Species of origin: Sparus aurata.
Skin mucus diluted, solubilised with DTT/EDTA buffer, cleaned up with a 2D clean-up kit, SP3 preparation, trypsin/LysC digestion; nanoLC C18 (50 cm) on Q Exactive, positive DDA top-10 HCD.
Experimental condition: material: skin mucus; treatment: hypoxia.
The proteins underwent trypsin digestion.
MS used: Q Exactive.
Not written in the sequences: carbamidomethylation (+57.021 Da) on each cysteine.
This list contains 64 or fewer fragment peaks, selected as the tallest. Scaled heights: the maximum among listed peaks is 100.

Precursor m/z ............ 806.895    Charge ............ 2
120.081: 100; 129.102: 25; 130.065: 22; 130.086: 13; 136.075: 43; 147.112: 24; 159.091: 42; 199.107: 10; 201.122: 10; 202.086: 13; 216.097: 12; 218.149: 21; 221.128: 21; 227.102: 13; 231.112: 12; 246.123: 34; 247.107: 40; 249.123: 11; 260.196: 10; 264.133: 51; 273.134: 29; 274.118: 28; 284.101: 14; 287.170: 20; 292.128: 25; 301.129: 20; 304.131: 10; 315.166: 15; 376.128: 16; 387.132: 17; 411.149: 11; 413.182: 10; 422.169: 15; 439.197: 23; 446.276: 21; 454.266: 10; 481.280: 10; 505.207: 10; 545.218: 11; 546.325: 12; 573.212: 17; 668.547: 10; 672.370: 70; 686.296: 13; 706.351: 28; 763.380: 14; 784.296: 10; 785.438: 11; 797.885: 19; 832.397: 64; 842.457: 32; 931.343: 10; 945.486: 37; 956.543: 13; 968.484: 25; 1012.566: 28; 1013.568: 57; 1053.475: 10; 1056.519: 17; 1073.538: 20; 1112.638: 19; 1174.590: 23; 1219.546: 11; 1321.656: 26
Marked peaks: 147.11 = y1 +K, 260.20 = y2 +L, 446.28 = y3 +W, 672.37 = y5 +PE, 832.40 = y6 +C, 945.49 = y7 +I, 1073.54 = y8 +Q, 1174.59 = y9 +T, 1321.66 = y10 +F, 292.13 = b2 +QY, 439.20 = b3 +F, 129.10 = y1-18, 130.09 = y1-17, 1056.52 = y8-17, 274.12 = b2-18, 422.17 = b3-17, 763.38 = b6-18, 264.13 = a2, 797.89 = p-18(2+), 199.11 = internal PE-28, 221.13 = internal FT-28, 227.10 = internal PE, 231.11 = internal FT-18, 249.12 = internal FT, 387.13 = internal CPE, 413.18 = internal PEW, 573.21 = internal CPEW, 120.08 = F immonium, 136.08 = Y immonium, 159.09 = W immonium
Leading candidate: QYFTQICPEWLK
Confidence: 0.99
Other candidates: none
Chemical formula: C76H109N17O20S | Monoisotopic mass: 1611.7756 Da | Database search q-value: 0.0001 | Observed mass: 1611.775 Da | Residues the ladder does not order: Q1-Y2, P8-E9